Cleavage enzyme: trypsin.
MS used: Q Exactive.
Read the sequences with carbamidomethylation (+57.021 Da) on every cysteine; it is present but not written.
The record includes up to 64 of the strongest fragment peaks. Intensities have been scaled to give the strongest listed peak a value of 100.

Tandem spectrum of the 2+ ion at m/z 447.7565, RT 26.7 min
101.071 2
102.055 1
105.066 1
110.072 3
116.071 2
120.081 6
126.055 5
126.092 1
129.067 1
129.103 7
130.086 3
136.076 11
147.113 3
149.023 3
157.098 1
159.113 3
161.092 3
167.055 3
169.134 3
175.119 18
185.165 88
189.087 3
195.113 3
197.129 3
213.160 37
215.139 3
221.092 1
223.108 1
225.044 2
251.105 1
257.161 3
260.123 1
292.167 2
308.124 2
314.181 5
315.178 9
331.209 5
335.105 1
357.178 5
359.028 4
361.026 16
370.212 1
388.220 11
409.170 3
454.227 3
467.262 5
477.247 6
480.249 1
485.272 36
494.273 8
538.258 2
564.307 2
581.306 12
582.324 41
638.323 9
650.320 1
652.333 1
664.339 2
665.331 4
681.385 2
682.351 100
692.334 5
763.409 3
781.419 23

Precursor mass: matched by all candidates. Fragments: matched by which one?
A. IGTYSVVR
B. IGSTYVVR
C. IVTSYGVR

Select C (IVTSYGVR). b and y ions that find a matching peak: 2 for A, 2 for B and 8 for C.

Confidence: 0.99
Assigned peaks: 129.10 is int. GV-CO, 136.08 is Imm-Y, 157.10 is int. GV, 161.09 is int. TS-CO, 175.12 is y1, 185.17 is a2, 189.09 is int. TS, 213.16 is b2, 221.09 is int. YG, 223.11 is int. SY-CO, 251.11 is int. SY, 257.16 is y2-NH3, 308.12 is int. SYG, 314.18 is y3-NH3, 331.21 is y3, 409.17 is int. TSYG, 477.25 is y4-NH3, 494.27 is y4, 564.31 is b5, 581.31 is y5, 664.34 is y6-H2O, 665.33 is y6-NH3, 682.35 is y6, 763.41 is y7-H2O, 781.42 is y7